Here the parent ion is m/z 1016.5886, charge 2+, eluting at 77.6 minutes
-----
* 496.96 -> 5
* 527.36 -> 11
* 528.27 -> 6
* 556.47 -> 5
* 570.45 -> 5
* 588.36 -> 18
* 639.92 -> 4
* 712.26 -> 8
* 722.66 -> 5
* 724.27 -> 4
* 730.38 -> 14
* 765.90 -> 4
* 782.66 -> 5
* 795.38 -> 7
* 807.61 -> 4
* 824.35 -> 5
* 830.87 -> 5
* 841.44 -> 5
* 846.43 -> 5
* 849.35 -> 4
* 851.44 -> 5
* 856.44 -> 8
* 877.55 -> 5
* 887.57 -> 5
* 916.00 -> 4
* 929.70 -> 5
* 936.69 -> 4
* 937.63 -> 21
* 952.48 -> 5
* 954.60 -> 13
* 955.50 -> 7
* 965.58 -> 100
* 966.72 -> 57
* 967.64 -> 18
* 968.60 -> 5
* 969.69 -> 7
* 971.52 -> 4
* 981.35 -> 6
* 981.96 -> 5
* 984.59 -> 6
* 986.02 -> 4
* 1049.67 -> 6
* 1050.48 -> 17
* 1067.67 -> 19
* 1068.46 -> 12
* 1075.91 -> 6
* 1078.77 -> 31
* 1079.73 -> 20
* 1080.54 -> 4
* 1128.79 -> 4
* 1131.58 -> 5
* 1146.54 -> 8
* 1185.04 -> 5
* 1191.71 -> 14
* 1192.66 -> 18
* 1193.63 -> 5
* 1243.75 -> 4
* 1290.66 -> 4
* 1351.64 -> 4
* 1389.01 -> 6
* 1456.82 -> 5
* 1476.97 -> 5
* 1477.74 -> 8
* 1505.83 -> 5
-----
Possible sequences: {"GNDVGIDAVLLPEVIPAIVK": 0.90}
PTMs: none
Monoisotopic mass: 2031.1616 Da
Backbone bonds with an ion: 5 of 19
From protein: Clp1 P-loop domain-containing protein (TCDM_01706, V5B868)
Species: Trypanosoma cruzi
Precursor neutral mass: 2031.163 Da
Order taken from the database: G1-I6, D7-V9, P12-I15, P16-K20
Annotation:
y(5) 527.36
b(6) 556.47
b(8)-H2O 724.27
b(9) 841.44
b(10)-NH3 937.63
b(10) 954.60
b(10) 13C 955.50
y(9) 965.58
y(9) 13C 966.72
b(11)-H2O 1049.67
b(11)-NH3 1050.48
b(11) 1067.67
y(10) 1078.77
y(10) 13C 1079.73
b(12)-H2O 1146.54
y(11) 1191.71
y(14) 1476.97
b(15) 1505.83

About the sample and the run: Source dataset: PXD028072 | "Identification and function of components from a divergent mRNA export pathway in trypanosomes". The sample was prepared from Trypanosoma cruzi Dm28c. Experimental condition: strain: Dm28c; genotype: wild type. Protease used: trypsin. Which instrument? LTQ Orbitrap XL ETD. The fragment scans are low resolution (about ±0.5 m/z).